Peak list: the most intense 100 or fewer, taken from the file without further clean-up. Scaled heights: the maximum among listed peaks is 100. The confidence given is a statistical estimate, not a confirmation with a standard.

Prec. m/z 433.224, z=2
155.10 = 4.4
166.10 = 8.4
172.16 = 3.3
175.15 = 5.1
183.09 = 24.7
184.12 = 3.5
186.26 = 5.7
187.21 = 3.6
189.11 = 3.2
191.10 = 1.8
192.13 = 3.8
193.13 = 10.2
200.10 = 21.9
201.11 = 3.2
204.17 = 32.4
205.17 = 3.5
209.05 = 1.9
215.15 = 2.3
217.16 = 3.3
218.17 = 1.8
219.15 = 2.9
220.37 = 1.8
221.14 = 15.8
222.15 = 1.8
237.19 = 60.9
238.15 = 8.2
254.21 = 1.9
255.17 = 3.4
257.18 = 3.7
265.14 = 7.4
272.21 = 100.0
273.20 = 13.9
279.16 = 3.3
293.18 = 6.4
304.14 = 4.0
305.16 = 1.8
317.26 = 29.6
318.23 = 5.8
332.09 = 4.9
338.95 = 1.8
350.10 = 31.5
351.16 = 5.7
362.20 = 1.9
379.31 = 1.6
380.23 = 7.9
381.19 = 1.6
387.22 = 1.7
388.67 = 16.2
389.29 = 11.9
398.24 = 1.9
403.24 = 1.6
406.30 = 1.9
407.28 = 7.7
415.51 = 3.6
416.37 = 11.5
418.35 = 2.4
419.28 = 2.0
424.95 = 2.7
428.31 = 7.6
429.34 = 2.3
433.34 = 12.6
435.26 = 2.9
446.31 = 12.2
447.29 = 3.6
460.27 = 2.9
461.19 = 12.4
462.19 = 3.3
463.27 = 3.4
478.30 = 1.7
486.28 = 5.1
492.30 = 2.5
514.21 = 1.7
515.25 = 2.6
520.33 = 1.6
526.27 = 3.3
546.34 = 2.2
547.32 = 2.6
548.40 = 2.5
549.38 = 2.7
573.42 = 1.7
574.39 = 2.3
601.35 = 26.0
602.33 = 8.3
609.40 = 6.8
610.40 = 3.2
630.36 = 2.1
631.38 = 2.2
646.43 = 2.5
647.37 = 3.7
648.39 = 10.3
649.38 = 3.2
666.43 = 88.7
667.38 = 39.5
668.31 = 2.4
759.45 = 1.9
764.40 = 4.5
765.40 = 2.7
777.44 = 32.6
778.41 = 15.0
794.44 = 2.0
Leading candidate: AQGYEIGK
Assignment confidence: very high, 99%
Mods: none
Chemical formula: C38H60N10O13
Theoretical neutral mass: 864.4341 Da
Intensity explained: 37%
Bond coverage: 5 of 7
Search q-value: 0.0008
Precursor neutral mass: 864.433 Da
Peak identities: a2 at 172.16 | b2-NH3 at 183.09 | b2 at 200.10 | y2 at 204.17 | b3 at 257.18 | y3 at 317.26 | y4-H2O at 428.31 | y4 at 446.31 | y4 M+1 at 447.29 | y5 at 609.40 | y5 M+1 at 610.40 | y6-H2O at 648.39 | y6 at 666.43 | y6 M+1 at 667.38 | y7-NH3 at 777.44 | y7-NH3 M+1 at 778.41

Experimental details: Recorded for this sample: organism: enrichment culture (Acetobacterium wieringae and Comamonas sp.); material: cells; medium: H2/bicarbonate minimal medium; treatment: isoprene; time: 10 days. Digested with trypsin. Tandem mass spectra were obtained on Orbitrap Fusion Lumos by means of HCD fragmentation. Low-resolution MS/MS; allow 0.5 m/z on fragment masses.